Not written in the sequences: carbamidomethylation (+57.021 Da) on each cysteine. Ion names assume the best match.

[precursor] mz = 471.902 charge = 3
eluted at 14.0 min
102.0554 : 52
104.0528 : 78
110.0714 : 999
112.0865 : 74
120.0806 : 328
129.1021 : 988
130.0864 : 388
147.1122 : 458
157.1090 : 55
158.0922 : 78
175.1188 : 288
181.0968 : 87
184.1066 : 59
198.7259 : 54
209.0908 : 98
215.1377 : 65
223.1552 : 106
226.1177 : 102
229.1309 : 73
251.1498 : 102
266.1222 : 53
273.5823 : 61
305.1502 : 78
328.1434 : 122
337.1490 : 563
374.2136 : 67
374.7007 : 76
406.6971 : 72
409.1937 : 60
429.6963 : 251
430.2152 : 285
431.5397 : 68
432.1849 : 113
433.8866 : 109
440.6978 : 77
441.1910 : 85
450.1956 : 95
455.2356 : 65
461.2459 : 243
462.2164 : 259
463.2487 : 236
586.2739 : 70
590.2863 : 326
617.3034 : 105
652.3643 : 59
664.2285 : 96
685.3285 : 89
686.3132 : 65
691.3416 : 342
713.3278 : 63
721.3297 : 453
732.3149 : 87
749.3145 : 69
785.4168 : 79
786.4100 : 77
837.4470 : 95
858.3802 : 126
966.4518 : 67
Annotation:
| m/z | ion |
|---|---|
| 110.0714 | immonium H |
| 721.3297 | y6 |
| 590.2863 | y5 |
| 175.1188 | y1 |
| 429.6963 | y7++ |
| 461.2459 | y4 |
| 858.3802 | y7 |
| 433.8866 | y11+++ |
| 226.1177 | b2-NH3 |
| 104.0528 | immonium M |
| 158.0922 | y1-NH3 |
| 112.0865 | immonium R-NH3 |
| 229.1309 | y2-NH3 |
| 586.2739 | y10++ |
| 374.2136 | y3 |
| 157.1090 | y1-H2O |
| 102.0554 | immonium E |
Possible identities:
1) NKAEIHMESQAR	firm
Modified residues: none
Bonds covered: 8 of 11
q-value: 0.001
Species: Mytilus edulis
Residues the ladder does not order: A3-I5, Q10-A11

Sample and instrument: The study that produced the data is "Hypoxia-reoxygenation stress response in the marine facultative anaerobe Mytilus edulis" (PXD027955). Material from Mytilus edulis was analysed. The digest was prepared with trypsin. The peptides were measured on Q Exactive.